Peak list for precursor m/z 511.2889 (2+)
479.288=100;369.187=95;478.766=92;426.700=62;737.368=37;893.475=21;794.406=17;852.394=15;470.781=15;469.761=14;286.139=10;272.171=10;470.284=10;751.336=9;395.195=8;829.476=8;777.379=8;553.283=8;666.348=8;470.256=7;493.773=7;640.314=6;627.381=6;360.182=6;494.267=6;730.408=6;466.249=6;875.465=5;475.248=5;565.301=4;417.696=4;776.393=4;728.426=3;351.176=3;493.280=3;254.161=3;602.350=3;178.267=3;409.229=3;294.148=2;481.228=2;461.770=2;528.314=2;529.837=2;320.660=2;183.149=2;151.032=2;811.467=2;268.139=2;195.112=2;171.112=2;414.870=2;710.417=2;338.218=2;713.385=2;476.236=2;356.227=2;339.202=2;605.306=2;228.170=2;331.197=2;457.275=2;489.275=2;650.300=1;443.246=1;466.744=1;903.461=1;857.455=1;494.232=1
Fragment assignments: 294.148 (y(2)) | 395.195 (y(3)) | 494.267 (y(4)) | 565.301 (y(5)) | 666.348 (y(6)) | 794.406 (y(7)) | 893.475 (y(8)) | 228.170 (b(2)) | 356.227 (b(3)) | 457.275 (b(4)) | 528.314 (b(5)) | 627.381 (b(6)) | 728.426 (b(7)) | 875.465 (b(8)) | 331.197 (y(3)-CH4SO) | 602.350 (y(6)-CH4SO) | 730.408 (y(7)-CH4SO) | 776.393 (y(7)-H2O) | 777.379 (y(7)-NH3) | 829.476 (y(8)-CH4SO) | 338.218 (b(3)-H2O) | 339.202 (b(3)-NH3) | 710.417 (b(7)-H2O) | 811.467 (b(8)-CH4SO) | 857.455 (b(8)-H2O) | 479.288 (precursor-CH4SO^2+)
Top candidate: KVQTAVTM[Oxidation]K
Confidence in the match: high, 99%
PTMs: oxidation on M8 | Elemental formula: C43H80N12O14S | Bonds covered: 8 of 8 | Precursor neutral mass: 1020.563 Da | Order taken from the database: none

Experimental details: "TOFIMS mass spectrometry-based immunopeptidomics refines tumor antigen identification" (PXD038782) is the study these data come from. The sample derives from Homo sapiens. Sample conditions: extract: HLA ligand immunoaffinity purification; method: Orbitrap Fusion Lumos DDA. Enzyme: none (no digestion step). Precursor fragmentation: CID.